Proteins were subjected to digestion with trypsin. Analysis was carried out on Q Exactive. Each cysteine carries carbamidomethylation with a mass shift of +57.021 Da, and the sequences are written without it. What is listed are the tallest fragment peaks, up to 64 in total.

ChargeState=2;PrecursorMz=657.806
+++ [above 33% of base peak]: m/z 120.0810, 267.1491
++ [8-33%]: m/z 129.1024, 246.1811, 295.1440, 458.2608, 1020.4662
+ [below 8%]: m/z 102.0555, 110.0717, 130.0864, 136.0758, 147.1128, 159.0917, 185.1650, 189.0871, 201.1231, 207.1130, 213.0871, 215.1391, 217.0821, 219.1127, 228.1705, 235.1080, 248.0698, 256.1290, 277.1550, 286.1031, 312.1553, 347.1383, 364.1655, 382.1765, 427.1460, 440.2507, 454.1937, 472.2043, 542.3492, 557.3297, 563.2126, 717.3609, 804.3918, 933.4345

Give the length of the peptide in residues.
11 residues in total.

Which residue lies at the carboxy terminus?
Lysine [K].

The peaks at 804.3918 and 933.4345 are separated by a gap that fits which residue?
It works out to 129.0427, which fits glutamate (E) (residue mass 129.0426).

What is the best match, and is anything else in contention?
#1 FFSESCVPN[Deamidated]VK | secure

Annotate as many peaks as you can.
y1 147.1128, y2 246.1811, y4 458.2608, y5 557.3297, y6 717.3609, y7 804.3918, y8 933.4345, y9 1020.4662, b2 295.1440, b3 382.1765, y1-H2O 129.1024, y1-NH3 130.0864, y2-H2O 228.1705, y4-H2O 440.2507, b3-H2O 364.1655, a2 267.1491, internal SE-CO 189.0871, internal FS-CO 207.1130, internal PN[Deamidated] 213.0871, internal SE 217.0821, internal FS 235.1080, internal SC 248.0698, internal VPN[Deamidated] 312.1553, internal SCV 347.1383, immonium E 102.0555, immonium F 120.0810